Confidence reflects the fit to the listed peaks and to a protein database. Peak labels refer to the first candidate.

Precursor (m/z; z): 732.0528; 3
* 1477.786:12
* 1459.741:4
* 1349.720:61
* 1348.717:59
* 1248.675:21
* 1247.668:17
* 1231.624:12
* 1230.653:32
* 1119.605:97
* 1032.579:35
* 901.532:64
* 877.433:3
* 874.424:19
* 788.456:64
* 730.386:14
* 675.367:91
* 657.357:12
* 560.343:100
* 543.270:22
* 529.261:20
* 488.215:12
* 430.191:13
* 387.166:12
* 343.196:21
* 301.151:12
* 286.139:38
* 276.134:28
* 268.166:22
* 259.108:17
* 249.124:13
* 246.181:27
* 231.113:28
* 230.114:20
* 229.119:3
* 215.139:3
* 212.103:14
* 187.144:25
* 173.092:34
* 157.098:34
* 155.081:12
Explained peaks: [(246.181, "y2"), (560.343, "y5"), (675.367, "y6"), (788.456, "y7"), (901.532, "y8"), (1032.579, "y9"), (1119.605, "y10"), (1247.668, "y11"), (1348.717, "y12"), (173.092, "b2"), (343.196, "b4"), (657.357, "y6-H2O"), (1230.653, "y11-NH3"), (1459.741, "y13-NH3"), (730.386, "y13-NH3^2"), (155.081, "b2-H2O"), (268.166, "b3-H2O"), (157.098, "int GV"), (187.144, "int TI-CO"), (212.103, "int QT-H2O"), (215.139, "int TI"), (229.119, "int VE"), (230.114, "int QT"), (276.134, "int FQ"), (286.139, "int GVE"), (301.151, "int DGK"), (430.191, "int DGKE"), (1248.675, "y11+i"), (1349.720, "y12+i")]
Sequence: ATIGVEFQTQSMLIDGKEVK (99%)
Formula: C96H160N24O32S
Calculated monoisotopic mass: 2193.1351 Da
Precursor error: +0.7 ppm
Matched intensity: 85%
Bonds covered: 11 of 19
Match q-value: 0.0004
Observed mass: 2193.137 Da
Order not fixed by the main ion series: A1-T2, I3-G4, V5-Q8, G16-E18, V19-K20

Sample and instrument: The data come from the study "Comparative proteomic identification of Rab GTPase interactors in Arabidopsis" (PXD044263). The sample is from Arabidopsis thaliana. Sample conditions: strain: Col-0; material: roots; treatment: naphthyl acetic acid; dose: 5 µM; time: 3 days after treatment (17 days growth); medium: 0.3x Murashige and Skoog, 1% sucrose, liquid; extract: anti-GFP co-immunoprecipitation of crosslinked microsomes. The proteins had been digested by trypsin. Spectrometer: Q Exactive.